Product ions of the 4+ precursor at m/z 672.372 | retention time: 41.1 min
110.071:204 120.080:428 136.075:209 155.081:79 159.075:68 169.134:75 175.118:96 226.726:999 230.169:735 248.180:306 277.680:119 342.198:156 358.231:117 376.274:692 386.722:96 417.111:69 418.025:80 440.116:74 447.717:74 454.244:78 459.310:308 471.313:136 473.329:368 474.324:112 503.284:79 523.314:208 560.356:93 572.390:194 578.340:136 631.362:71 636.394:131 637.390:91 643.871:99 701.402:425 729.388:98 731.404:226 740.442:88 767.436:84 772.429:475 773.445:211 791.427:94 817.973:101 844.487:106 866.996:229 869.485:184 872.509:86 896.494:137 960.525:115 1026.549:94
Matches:
#1 (tmt)-QITEALSADK(tmt)FEQMLM(ox)K(tmt) [almost certain, 99%]
Chemical formula: C110[13C]12H203N24[15N]3O35S2; Theoretical neutral mass: 2685.4690 Da; Intensity explained: 49%; Cleavages seen: 9 of 16; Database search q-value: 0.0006; Observed mass: 2685.459 Da
Peak labels:
120.080,immonium F
230.169,whole tag
358.231,b1
376.274,y1
459.310,y2-CH4SO
471.313,b2
523.314,y2
572.390,y3-CH4SO
631.362,int SADK(tmt)
636.394,y3
637.390,y3 M+1
701.402,b4
767.436,y4
772.429,b5
773.445,b5 M+1
896.494,b12²⁺
960.525,b13²⁺
1026.549,b8-NH3

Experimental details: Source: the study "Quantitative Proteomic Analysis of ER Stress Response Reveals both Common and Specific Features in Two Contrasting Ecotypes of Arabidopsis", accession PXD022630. The sample was obtained from Arabidopsis thaliana. Sample details: material: whole seedlings. The proteins were cleaved with trypsin. Tandem mass spectra were obtained on Q Exactive by means of HCD fragmentation.